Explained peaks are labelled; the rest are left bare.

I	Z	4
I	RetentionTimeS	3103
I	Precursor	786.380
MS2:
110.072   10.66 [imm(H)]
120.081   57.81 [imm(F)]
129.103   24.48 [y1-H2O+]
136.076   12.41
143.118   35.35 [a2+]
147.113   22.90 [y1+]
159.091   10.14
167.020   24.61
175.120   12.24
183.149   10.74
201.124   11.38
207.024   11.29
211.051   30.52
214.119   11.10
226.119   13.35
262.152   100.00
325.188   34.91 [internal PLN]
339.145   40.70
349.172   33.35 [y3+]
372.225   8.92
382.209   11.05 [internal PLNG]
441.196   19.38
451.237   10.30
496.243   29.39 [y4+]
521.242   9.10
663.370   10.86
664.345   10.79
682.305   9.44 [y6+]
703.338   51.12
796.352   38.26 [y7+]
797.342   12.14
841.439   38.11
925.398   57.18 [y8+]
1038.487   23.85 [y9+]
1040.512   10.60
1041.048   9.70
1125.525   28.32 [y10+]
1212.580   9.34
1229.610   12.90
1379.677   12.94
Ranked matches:
1. GLPASATVHPDQDLFPLNGSSLENDAFSDK (90%)
Modifications: none
Monoisotopic mass: 3141.4891 Da
Bonds covered: 8 of 29

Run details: Sample: Homo sapiens. The fragments were produced by HCD.